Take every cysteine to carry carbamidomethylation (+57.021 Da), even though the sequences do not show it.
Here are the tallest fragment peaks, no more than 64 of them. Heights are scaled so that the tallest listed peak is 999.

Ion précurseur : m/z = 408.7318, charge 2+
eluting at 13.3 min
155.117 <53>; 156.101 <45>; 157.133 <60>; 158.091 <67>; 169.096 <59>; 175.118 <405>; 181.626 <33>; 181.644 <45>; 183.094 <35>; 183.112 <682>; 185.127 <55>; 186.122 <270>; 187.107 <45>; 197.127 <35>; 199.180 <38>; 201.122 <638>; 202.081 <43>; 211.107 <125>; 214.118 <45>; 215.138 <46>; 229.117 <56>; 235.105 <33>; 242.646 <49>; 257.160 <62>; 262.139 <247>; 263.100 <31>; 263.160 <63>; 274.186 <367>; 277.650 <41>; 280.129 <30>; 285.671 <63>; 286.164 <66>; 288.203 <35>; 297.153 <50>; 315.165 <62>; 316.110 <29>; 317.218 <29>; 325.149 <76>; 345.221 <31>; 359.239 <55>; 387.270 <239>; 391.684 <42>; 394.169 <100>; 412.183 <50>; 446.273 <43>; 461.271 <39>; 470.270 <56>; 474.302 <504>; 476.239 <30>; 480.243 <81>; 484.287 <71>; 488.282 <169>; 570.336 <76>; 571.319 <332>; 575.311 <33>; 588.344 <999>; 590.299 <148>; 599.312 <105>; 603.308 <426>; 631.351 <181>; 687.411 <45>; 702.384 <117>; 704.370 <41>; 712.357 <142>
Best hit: EVNSLVR - very strong
Mods: none | Calculated mass: 815.4501 Da | Matched intensity: 55% | Bonds covered: 6 of 6 | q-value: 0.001 | Protein's organism: Saccharomyces cerevisiae | Measured neutral mass: 815.449 Da | Residues the ladder does not order: none
Fragment assignments: 175.118: y1 | 274.186: y2 | 387.270: y3 | 474.302: y4 | 588.344: y5 | 687.411: y6 | 229.117: b2 | 158.091: y1-NH3 | 257.160: y2-NH3 | 570.336: y5-H2O | 571.319: y5-NH3 | 285.671: y5-H2O^2+ | 286.164: y5-NH3^2+ | 211.107: b2-H2O | 325.149: b3-H2O | 412.183: b4-H2O | 201.122: a2 | 315.165: a3 | 186.122: int VN-CO | 202.081: int NS | 214.118: int VN

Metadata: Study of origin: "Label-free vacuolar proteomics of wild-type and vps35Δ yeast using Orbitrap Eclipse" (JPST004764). The sample material stems from Saccharomyces cerevisiae. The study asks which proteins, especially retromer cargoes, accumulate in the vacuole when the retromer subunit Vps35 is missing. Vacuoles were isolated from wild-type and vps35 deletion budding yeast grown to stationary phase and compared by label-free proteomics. Sample details: strain: BY4741; material: isolated vacuoles; genotype: vps35 deletion; time: stationary phase. Protein cleavage by trypsin. MS instrument: Orbitrap Eclipse | fragmentation: HCD.